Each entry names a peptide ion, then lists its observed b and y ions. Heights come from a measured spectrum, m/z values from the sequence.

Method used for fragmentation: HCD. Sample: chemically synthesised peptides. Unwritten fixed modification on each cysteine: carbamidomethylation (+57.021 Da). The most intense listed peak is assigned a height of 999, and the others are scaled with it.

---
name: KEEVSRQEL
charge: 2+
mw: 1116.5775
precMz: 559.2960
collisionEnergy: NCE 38
msms:
- [132.102, 30, "y1+"]
- [258.145, 60, "b2+"]
- [387.187, 30, "b3+"]
- [389.203, 20, "y3+"]
- [493.749, 30, "b8++"]
- [545.304, 30, "y4+"]
- [632.336, 250, "y5+"]
- [731.405, 310, "y6+"]
- [860.447, 789, "y7+"]
- [989.490, 999, "y8+"]

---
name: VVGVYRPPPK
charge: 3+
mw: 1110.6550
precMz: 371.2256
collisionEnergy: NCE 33
msms:
- [147.113, 270, "y1+"]
- [171.113, 35, "y3++"]
- [199.144, 129, "b2+"]
- [244.166, 235, "y2+"]
- [256.166, 47, "b3+"]
- [341.218, 388, "y3+"]
- [379.221, 82, "y6++"]
- [428.756, 94, "y7++"]
- [438.271, 576, "y4+"]
- [457.266, 200, "y8++"]
- [506.801, 35, "y9++"]
- [594.372, 200, "y5+"]
- [757.436, 999, "y6+"]
- [856.504, 118, "y7+"]
- [913.525, 529, "y8+"]

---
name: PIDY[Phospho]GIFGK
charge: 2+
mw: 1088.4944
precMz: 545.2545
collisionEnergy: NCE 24
msms:
- [147.113, 60, "y1+"]
- [204.134, 220, "y2+"]
- [211.144, 260, "b2+"]
- [326.171, 90, "b3+"]
- [351.203, 200, "y3+"]
- [464.287, 10, "y4+"]
- [496.728, 70, "y8++"]
- [521.308, 60, "y5+"]
- [569.201, 50, "b4+"]
- [626.222, 70, "b5+"]
- [739.306, 150, "b6+"]
- [764.338, 130, "y6+"]
- [879.365, 999, "y7+"]
- [886.375, 100, "b7+"]
- [943.396, 30, "b8+"]
- [992.449, 320, "y8+"]

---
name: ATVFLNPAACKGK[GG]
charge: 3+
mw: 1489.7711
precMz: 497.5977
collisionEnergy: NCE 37
msms:
- [173.092, 440, "b2+"]
- [261.156, 569, "y1+"]
- [272.160, 80, "b3+"]
- [318.177, 310, "y2+"]
- [419.229, 100, "b4+"]
- [423.219, 559, "y7++"]
- [446.272, 599, "y3+"]
- [480.240, 30, "y8++"]
- [532.313, 30, "b5+"]
- [606.303, 509, "y4+"]
- [646.356, 110, "b6+"]
- [677.340, 999, "y5+"]
- [710.374, 20, "y12++"]
- [743.409, 20, "b7+"]
- [748.377, 480, "y6+"]
- [845.430, 979, "y7+"]
- [959.473, 120, "y8+"]

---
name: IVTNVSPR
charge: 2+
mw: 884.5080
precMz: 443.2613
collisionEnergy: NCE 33
msms:
- [175.119, 120, "y1+"]
- [213.160, 140, "b2+"]
- [272.172, 70, "y2+"]
- [314.207, 20, "b3+"]
- [359.204, 140, "y3+"]
- [458.272, 120, "y4+"]
- [572.315, 180, "y5+"]
- [673.363, 999, "y6+"]
- [772.431, 170, "y7+"]

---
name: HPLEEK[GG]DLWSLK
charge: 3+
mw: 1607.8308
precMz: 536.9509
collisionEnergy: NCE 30
msms:
- [147.113, 519, "y1+"]
- [235.119, 460, "b2+"]
- [260.197, 420, "y2+"]
- [347.229, 649, "y3+"]
- [424.717, 130, "b6++"]
- [477.246, 210, "b4+"]
- [482.230, 130, "b7++"]
- [502.282, 120, "y7++"]
- [533.308, 979, "y4+"]
- [538.772, 70, "b8++"]
- [606.288, 290, "b5+"]
- [631.812, 40, "b9++"]
- [646.392, 549, "y5+"]
- [731.870, 40, "b11++"]
- [736.393, 440, "y11++"]
- [761.419, 999, "y6+"]
- [848.426, 50, "b6+"]
- [963.453, 40, "b7+"]
- [1003.557, 50, "y7+"]
- [1076.537, 50, "b8+"]
- [1132.600, 40, "y8+"]
- [1261.642, 50, "y9+"]

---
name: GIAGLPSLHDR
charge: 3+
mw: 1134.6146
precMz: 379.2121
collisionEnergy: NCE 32
msms:
- [171.113, 260, "b2+"]
- [175.119, 300, "y1+"]
- [214.106, 40, "y3++"]
- [242.150, 50, "b3+"]
- [270.648, 30, "y4++"]
- [290.146, 80, "y2+"]
- [314.164, 70, "y5++"]
- [362.690, 949, "y6++"]
- [419.233, 30, "y7++"]
- [427.205, 240, "y3+"]
- [540.289, 240, "y4+"]
- [627.321, 579, "y5+"]
- [724.374, 999, "y6+"]
- [837.458, 10, "y7+"]
- [894.479, 20, "y8+"]

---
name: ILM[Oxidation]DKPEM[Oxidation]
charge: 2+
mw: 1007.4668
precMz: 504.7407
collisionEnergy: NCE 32
msms:
- [166.053, 150, "y1+"]
- [227.175, 280, "b2+"]
- [295.096, 30, "y2+"]
- [374.211, 20, "b3+"]
- [391.657, 60, "y6++"]
- [392.149, 679, "y3+"]
- [448.199, 350, "y7++"]
- [489.238, 20, "b4+"]
- [520.244, 150, "y4+"]
- [635.271, 410, "y5+"]
- [782.306, 999, "y6+"]
- [843.428, 20, "b7+"]
- [895.390, 330, "y7+"]

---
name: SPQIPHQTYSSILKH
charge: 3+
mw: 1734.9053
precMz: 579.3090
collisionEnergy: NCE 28
msms:
- [156.077, 939, "y1+"]
- [185.092, 200, "b2+"]
- [284.172, 90, "y2+"]
- [313.151, 170, "b3+"]
- [426.235, 180, "b4+"]
- [445.230, 100, "b8++"]
- [570.278, 80, "b10++"]
- [607.320, 110, "y10++"]
- [655.846, 999, "y11++"]
- [660.346, 80, "b6+"]
- [684.404, 170, "y6+"]
- [712.388, 240, "y12++"]
- [776.418, 150, "y13++"]
- [847.467, 200, "y7+"]
- [948.515, 150, "y8+"]
- [1076.573, 70, "y9+"]
- [1452.748, 60, "b13+"]

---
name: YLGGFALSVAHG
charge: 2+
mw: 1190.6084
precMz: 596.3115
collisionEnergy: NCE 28
msms:
- [213.098, 90, "y2+"]
- [277.155, 400, "b2+"]
- [284.135, 70, "y3+"]
- [334.176, 80, "b3+"]
- [383.204, 40, "y4+"]
- [391.198, 30, "b4+"]
- [401.216, 20, "y8++"]
- [470.236, 150, "y5+"]
- [514.780, 60, "y11++"]
- [538.266, 40, "b5+"]
- [583.320, 150, "y6+"]
- [609.303, 40, "b6+"]
- [654.357, 220, "y7+"]
- [722.387, 20, "b7+"]
- [801.425, 100, "y8+"]
- [858.447, 90, "y9+"]
- [915.468, 999, "y10+"]
- [1028.552, 80, "y11+"]

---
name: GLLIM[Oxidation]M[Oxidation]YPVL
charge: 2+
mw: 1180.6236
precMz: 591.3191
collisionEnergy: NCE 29
msms:
- [132.102, 360, "y1+"]
- [171.113, 110, "b2+"]
- [231.170, 90, "y2+"]
- [284.197, 310, "b3+"]
- [328.223, 380, "y3+"]
- [397.281, 40, "b4+"]
- [491.286, 110, "y4+"]
- [544.316, 40, "b5+"]
- [638.322, 30, "y5+"]
- [691.352, 200, "b6+"]
- [785.357, 60, "y6+"]
- [854.415, 999, "b7+"]
- [898.441, 20, "y7+"]
- [951.468, 80, "b8+"]
- [1011.525, 20, "y8+"]
- [1050.536, 250, "b9+"]

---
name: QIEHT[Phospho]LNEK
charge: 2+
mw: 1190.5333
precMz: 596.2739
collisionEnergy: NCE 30
msms:
- [147.113, 999, "y1+"]
- [242.150, 350, "b2+"]
- [276.155, 410, "y2+"]
- [371.193, 190, "b3+"]
- [390.198, 789, "y3+"]
- [411.181, 579, "y6++"]
- [475.703, 160, "y7++"]
- [503.282, 639, "y4+"]
- [508.251, 210, "b4+"]
- [532.245, 250, "y8++"]
- [684.296, 210, "y5+"]
- [802.349, 170, "b6+"]
- [821.355, 340, "y6+"]
- [950.398, 350, "y7+"]

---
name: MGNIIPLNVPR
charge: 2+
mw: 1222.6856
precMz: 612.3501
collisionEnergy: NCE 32
msms:
- [189.069, 20, "b2+"]
- [272.172, 30, "y2+"]
- [303.112, 260, "b3+"]
- [348.214, 20, "y6++"]
- [416.196, 160, "b4+"]
- [485.283, 20, "y4+"]
- [529.280, 30, "b5+"]
- [598.367, 10, "y5+"]
- [695.420, 999, "y6+"]
- [808.504, 280, "y7+"]
- [921.588, 50, "y8+"]
- [1092.652, 20, "y10+"]

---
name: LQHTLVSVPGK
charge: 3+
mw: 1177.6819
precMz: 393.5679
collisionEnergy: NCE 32
msms:
- [147.113, 120, "y1+"]
- [151.097, 40, "y3++"]
- [204.134, 260, "y2+"]
- [242.150, 10, "b2+"]
- [301.187, 999, "y3+"]
- [379.209, 90, "b3+"]
- [400.255, 40, "y4+"]
- [480.257, 110, "b4+"]
- [487.287, 70, "y5+"]
- [488.285, 10, "b9++"]
- [586.356, 30, "y6+"]
- [593.341, 60, "b5+"]
- [692.409, 10, "b6+"]
- [779.441, 10, "b7+"]